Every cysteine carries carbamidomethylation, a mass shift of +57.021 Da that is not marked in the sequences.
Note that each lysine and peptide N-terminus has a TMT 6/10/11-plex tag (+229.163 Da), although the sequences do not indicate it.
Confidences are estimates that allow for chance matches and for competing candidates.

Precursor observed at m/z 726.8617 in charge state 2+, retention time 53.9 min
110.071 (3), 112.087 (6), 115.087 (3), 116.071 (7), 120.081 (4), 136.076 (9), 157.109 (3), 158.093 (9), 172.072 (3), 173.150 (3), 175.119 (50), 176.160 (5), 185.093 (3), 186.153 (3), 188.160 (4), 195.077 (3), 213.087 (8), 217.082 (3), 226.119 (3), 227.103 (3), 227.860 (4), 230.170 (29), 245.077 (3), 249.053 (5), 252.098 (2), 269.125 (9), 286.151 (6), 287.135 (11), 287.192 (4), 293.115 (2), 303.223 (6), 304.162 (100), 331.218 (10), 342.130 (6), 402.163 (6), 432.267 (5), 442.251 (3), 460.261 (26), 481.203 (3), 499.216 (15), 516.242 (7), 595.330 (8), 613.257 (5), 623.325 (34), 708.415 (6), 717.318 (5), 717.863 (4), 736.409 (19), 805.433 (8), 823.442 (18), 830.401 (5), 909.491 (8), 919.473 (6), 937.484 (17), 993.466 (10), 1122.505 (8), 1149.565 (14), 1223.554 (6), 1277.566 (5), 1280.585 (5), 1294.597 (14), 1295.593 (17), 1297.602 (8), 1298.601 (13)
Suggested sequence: TEYLSNPDER - 99%
Elemental formula: C59[13C]4H98N15[15N]O23
Calculated mass: 1451.7095 Da
Bonds covered: 8 of 9
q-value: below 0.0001
Source protein: Dynein heavy chain, cytoplasmic (Dhc64C, P37276)
Location: 3536-3545
Organism: Drosophila melanogaster
Assigned peaks:
112.087: imm(R-NH3)
136.076: imm(Y)
157.109: y_1-H2O
158.093: y_1-NH3
175.119: y_1
185.093: internal PD-CO
213.087: internal PD
217.082: internal DE-CO
230.170: whole tag
245.077: internal DE
286.151: y_2-H2O
287.135: y_2-NH3
293.115: internal EY
303.223: a_1
304.162: y_2
331.218: b_1
342.130: internal PDE
402.163: y_3-NH3
432.267: a_2
442.251: b_2-H2O
460.261: b_2
499.216: y_4-NH3
516.242: y_4
595.330: a_3
613.257: y_5-NH3
623.325: b_3
708.415: a_4
717.318: y_6
717.863: parent-H2O++
736.409: b_4
805.433: b_5-H2O
823.442: b_5
830.401: y_7
909.491: a_6
919.473: b_6-H2O
937.484: b_6
993.466: y_8
1122.505: y_9
1149.565: b_8

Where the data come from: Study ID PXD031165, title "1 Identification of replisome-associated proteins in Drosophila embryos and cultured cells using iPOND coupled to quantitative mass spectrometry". The sample analysed here came from Drosophila melanogaster. Conditions of this sample: extract: iPOND streptavidin pull-down of EdU-labelled nascent chromatin; multiplexed conditions: EdU pulse and thymidine chase replicates. Cleaved with trypsin. Fragment ions were generated by HCD.